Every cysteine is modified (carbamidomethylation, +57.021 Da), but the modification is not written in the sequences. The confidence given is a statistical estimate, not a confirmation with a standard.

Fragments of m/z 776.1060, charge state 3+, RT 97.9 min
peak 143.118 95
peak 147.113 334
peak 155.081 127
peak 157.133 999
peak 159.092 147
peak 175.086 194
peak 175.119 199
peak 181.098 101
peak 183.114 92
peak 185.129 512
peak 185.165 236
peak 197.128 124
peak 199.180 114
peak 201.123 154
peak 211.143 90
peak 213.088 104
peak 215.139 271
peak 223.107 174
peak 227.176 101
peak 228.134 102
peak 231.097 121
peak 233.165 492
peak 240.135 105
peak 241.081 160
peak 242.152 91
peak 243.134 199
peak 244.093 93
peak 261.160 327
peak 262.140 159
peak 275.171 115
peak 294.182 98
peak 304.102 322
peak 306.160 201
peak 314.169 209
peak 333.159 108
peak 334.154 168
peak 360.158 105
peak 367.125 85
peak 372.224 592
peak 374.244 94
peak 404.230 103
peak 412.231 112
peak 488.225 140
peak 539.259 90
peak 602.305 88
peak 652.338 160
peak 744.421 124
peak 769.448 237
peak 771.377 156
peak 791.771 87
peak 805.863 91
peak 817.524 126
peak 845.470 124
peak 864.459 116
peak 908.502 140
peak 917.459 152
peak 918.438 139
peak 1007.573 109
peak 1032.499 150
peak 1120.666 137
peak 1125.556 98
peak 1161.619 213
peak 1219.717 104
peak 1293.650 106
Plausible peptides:
1) FIIIPLHSLMPTVNQTQVFK, 90%
Molecular formula: C110H176N26O27S
Monoisotopic mass: 2325.2919 Da
Precursor mass error: +1.8 ppm
Backbone bonds with an ion: 7 of 19
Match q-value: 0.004
Taxon: Bos taurus
Precursor neutral mass: 2325.296 Da
Order taken from the database: F1-I2, I4-M10, P11-V13, N14-Q17
Interpreted peaks: 147.113 is y1 | 197.128 is y3^2 | 233.165 is a2 | 261.160 is b2 | 294.182 is y2 | 374.244 is b3 | 864.459 is y7 | 1161.619 is y10

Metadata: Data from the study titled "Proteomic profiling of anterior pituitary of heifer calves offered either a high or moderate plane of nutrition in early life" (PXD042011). Sample organism: Bos taurus. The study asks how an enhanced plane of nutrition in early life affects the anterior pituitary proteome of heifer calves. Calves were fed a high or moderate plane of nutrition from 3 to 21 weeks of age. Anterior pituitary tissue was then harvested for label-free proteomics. Sample conditions: material: anterior pituitary; time: 21 weeks of age. Digestion of the proteins employed trypsin. For these measurements the instrument was Q Exactive HF and fragmentation was done by HCD.